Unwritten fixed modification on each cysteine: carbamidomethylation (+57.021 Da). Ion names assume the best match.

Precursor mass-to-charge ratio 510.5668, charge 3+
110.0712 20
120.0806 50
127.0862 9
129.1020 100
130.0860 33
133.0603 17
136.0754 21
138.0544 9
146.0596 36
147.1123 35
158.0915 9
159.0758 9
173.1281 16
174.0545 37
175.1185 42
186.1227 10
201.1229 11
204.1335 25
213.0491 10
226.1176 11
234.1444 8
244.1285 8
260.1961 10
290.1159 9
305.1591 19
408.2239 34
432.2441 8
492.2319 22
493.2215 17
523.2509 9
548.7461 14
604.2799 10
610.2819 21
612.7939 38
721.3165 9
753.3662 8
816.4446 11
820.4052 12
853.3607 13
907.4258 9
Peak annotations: 120.0806 (imm. F) | 129.1020 (y1-H2O) | 130.0860 (y1-NH3) | 147.1123 (y1) | 186.1227 (y2-H2O) | 204.1335 (y2) | 408.2239 (y4) | 523.2509 (y5) | 548.7461 (y10++) | 604.2799 (y11-NH3++) | 610.2819 (y6) | 612.7939 (y11++) | 721.3165 (y7-NH3) | 853.3607 (y8)
Peptide call: DW(+3.99)KDKDQSDGFGK - 90%
Chemical formula: C65H96N18O25 | Theoretical neutral mass: 1528.6794 Da | Mass error: -0.5 ppm | Share of listed intensity explained: 50% | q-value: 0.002 | Protein match: Scinderin (Scin, Q60604) | Precursor neutral mass: 1528.679 Da | Order not fixed by the main ion series: D1-W2, D4-K5, D6-Q7, G10-F11

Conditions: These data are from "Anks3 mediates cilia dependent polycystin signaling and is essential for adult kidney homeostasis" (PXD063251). Sample from Mus musculus. Conditions of this sample: strain: Pkd1 flox/flox; Pax8rtTA; TetOCre; material: primary kidney cell culture; extract: anti-Anks3 immunoprecipitate, 75 kDa gel band. Protease: trypsin. Instrument of acquisition: Q Exactive Plus.